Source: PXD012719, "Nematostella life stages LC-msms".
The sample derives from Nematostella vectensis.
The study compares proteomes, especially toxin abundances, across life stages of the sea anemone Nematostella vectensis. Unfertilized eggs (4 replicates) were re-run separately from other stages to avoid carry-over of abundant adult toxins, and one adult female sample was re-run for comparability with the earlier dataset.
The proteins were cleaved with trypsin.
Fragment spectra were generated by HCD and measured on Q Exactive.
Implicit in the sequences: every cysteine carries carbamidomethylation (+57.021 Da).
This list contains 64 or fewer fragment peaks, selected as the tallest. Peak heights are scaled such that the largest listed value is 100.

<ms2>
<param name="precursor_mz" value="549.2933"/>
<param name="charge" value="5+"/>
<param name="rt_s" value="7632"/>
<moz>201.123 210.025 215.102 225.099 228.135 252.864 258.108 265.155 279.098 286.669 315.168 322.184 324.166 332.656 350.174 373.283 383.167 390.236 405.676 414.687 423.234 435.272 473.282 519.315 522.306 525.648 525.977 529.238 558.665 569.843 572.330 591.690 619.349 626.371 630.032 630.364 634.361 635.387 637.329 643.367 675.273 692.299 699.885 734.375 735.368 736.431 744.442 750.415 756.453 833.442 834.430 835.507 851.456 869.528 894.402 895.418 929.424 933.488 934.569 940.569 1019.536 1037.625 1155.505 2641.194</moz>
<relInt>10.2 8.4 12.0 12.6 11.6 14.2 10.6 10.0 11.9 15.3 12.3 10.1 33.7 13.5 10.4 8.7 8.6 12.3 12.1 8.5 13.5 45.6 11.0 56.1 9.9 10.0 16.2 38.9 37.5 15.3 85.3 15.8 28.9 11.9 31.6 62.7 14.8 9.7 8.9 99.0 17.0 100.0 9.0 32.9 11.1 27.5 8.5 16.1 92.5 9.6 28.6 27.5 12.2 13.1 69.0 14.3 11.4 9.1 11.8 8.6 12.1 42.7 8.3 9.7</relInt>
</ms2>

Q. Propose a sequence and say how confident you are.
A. DGNKNYYDVVSHVITPAIIAHFIR
Confidence: confident

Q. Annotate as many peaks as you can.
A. 215.102 -> internal DV; 225.099 -> internal SH; 279.098 -> internal YD; 286.669 -> y4^2+; 322.184 -> y5^2+; 324.166 -> internal VSH; 423.234 -> internal VVSH; 435.272 -> y3; 519.315 -> y9^2+; 525.648 -> y14^3+; 529.238 -> b5; 558.665 -> y15^3+; 569.843 -> y10^2+; 572.330 -> y4; 591.690 -> y16^3+; 630.032 -> y17^3+; 630.364 -> y17^3+ isotope; 643.367 -> y5; 675.273 -> b6-NH3; 692.299 -> b6; 744.442 -> y13^2+; 756.453 -> y6; 869.528 -> y7; 940.569 -> y8; 1037.625 -> y9

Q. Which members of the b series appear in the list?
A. b5 and b6.

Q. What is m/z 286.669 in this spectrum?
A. Ion y4^2+ is the peak at m/z 286.669: the last 4 residues (HFIR), charge 2+.

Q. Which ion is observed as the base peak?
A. For m/z 692.299, the assignment is b6: the first 6 residues (DGNKNY), charge 1+.

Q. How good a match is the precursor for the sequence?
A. The m/z calculates to 549.2931, so the error is +0.4 ppm.